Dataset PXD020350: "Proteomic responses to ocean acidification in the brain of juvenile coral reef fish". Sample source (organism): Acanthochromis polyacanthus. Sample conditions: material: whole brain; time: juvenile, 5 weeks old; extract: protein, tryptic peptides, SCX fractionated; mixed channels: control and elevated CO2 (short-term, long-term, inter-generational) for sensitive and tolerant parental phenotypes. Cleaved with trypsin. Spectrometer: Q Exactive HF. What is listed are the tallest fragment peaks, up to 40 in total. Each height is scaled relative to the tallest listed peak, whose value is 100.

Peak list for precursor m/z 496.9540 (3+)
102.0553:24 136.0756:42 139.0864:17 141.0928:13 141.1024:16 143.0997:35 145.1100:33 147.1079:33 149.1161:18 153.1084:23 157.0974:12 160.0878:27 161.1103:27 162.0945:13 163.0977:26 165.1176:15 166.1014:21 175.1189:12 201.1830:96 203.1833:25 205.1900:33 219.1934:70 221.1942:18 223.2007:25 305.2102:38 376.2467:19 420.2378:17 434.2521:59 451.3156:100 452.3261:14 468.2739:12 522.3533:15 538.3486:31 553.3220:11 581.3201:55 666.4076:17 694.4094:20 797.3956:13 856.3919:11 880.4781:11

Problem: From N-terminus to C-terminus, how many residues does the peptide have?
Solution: Residues: 8.

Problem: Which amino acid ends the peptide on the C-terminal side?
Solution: Lysine, symbol K.

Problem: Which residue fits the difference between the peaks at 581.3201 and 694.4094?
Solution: Gap of 113.0893 observed, consistent with residue mass 113.0841 for leucine or isoleucine (L/I).

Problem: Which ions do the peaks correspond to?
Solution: y1 = 451.3156, b1 = 434.2521, b2 = 581.3201, intact tag = 305.2102, y2 = 538.3486, imm(E) = 102.0553, b3 = 694.4094, y4 = 666.4076, b5 = 880.4781, a2 = 553.3220

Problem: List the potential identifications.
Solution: (+304.21)-EFLEGASK(+304.21)
P(correct): 99%
Other candidates: none in contention

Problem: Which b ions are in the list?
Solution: b1, b2, b3 and b5.

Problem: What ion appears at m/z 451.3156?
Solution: The peak at m/z 451.3156 is assigned to y1, which represents the last residue (K), charge 1+.

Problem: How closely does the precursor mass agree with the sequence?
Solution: Referenced to the computed m/z of 496.9554, the error is -2.9 ppm.

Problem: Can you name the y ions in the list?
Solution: y1, y2 and y4.